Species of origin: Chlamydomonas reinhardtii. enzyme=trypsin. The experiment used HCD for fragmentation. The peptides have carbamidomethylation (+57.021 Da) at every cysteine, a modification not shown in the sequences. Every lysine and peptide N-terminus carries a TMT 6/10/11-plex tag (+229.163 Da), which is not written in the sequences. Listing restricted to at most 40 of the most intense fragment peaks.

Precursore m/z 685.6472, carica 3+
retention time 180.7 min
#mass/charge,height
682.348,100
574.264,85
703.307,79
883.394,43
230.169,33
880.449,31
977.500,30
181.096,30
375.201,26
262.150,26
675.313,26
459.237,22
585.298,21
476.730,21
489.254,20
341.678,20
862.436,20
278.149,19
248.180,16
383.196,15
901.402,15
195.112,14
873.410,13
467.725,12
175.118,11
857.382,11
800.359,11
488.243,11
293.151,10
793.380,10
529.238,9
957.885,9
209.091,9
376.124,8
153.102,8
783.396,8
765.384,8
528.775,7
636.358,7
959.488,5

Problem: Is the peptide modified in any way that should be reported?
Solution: Yes. What should be reported: phosphorylation on T7.

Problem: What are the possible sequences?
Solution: GGDDEPT[+79.9663]PPPTPPPESR [85%] / GGDDEPTPPPT[+79.9663]PPPESR [15%]
The site of the modification is ambiguous.

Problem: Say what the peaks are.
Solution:
ion	m/z
y1+	175.118
y2+	262.150
y4+	488.243
y5+	585.298
y5++	293.151
y6+	682.348
y6++	341.678
y7+	783.396
y8+	880.449
y9+	977.500
y9++	489.254
b3+	459.237
b4+	574.264
b5+	703.307
b6+	800.359
y7-H2O+	765.384
y7-H2O++	383.196
y8-H2O+	862.436
y9-H2O+	959.488
y10-H2O++	528.775
b7-H3PO4+	883.394
a5+	675.313
PP internal	195.112
PT[+79.9663]P internal	376.124
cleaved tag	230.169